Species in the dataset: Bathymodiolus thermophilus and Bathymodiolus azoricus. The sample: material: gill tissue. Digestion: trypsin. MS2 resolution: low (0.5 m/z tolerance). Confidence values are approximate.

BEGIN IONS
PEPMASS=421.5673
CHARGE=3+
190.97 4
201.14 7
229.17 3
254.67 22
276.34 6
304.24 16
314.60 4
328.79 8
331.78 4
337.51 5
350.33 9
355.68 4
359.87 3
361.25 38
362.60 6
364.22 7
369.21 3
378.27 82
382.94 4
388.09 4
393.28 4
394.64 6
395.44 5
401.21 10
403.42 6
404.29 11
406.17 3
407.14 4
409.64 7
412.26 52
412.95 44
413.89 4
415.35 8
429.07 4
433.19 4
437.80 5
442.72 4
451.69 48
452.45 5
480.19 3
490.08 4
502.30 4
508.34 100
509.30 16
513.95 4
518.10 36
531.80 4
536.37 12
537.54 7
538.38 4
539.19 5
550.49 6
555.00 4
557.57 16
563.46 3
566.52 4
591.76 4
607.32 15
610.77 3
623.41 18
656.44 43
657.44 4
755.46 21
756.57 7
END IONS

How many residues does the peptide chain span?
It contains 11 residues.

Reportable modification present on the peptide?
No modifications to list.

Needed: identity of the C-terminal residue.
R, that is, arginine.

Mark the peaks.
y2 +ER	304.24
y3 +G	361.25
y4 +F	508.34
y4^2	254.67
y5 +V	607.32
b6	656.44
b6^2	328.79
b7 +V	755.46
b7^2	378.27
b8^2 +F	451.69
y4+i	509.30
b6+i	657.44
b7+i	756.57

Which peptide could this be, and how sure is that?
RTIADVVFGER - secure

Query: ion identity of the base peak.
m/z 508.34 represents y4, namely the last 4 residues (FGER), charge 1+.

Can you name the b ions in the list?
b6, b7 and b8.

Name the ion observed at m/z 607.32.
At m/z 607.32: y5, corresponding to the last 5 residues (VFGER), charge 1+.